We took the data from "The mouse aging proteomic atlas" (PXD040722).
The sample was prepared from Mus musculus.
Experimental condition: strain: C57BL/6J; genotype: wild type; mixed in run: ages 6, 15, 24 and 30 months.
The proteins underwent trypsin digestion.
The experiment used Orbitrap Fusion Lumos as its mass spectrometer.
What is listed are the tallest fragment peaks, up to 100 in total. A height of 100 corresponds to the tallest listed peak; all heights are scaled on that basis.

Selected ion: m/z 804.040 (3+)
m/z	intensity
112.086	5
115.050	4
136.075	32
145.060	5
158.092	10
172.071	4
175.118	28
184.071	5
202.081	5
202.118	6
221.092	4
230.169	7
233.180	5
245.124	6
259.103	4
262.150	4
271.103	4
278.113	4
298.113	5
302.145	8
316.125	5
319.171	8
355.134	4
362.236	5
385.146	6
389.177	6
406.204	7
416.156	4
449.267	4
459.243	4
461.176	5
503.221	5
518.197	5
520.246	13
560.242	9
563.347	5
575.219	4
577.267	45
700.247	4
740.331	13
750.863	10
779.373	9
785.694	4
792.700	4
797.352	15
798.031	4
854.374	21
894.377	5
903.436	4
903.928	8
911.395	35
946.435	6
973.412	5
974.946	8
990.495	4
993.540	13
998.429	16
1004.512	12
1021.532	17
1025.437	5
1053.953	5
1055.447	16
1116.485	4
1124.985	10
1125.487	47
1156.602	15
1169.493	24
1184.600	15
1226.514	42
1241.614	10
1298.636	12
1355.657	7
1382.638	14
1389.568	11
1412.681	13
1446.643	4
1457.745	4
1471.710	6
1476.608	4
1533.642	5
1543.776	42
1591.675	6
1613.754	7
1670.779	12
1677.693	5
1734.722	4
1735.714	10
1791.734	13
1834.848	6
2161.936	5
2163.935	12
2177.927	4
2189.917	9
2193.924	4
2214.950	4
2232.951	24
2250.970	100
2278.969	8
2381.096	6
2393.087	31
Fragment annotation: imm. R-NH3 = 112.086 | internal GG = 115.050 | imm. Y = 136.075 | internal GS = 145.060 | y1-NH3+ = 158.092 | internal GGG = 172.071 | y1+ = 175.118 | internal GGS-H2O = 184.071 | internal GGS = 202.081 | internal YG = 221.092 | y2-NH3+ = 245.124 | internal GGSG = 259.103 | y2+ = 262.150 | internal YGG = 278.113 | y3-NH3+ = 302.145 | y3+ = 319.171 | b1+ = 362.236 | y4-NH3+ = 389.177 | y4+ = 406.204 | b2+ = 449.267 | b8-NH3++ = 459.243 | y6-NH3+ = 503.221 | y6+ = 520.246 | y7-NH3+ = 560.242 | y7+ = 577.267 | y8+ = 740.331 | y9+ = 797.352 | parent-H2O+++ = 798.031 | y10+ = 854.374 | y11-NH3+ = 894.377 | y11+ = 911.395 | a9+ = 993.540 | y12+ = 998.429 | b9-NH3+ = 1004.512 | b9+ = 1021.532 | y13+ = 1055.447 | a10+ = 1156.602 | y15+ = 1169.493 | b10+ = 1184.600 | y16+ = 1226.514 | b11+ = 1241.614 | b12+ = 1298.636 | b13+ = 1355.657 | y17+ = 1389.568 | b14+ = 1412.681 | y18+ = 1476.608 | y19+ = 1533.642 | b17+ = 1613.754 | b18+ = 1670.779 | y21+ = 1677.693 | y23+ = 1791.734
Possible peptides:
- (tmtpro)-GSR(me)GGSGGSYGGGGSGGGYGGGSGSR (confidence 85%)
Modified residues: a TMTpro tag on the N-terminus and methylation on R3; Elemental formula: C89[13C]7H149N33[15N]2O38; Calculated mass: 2409.0978 Da; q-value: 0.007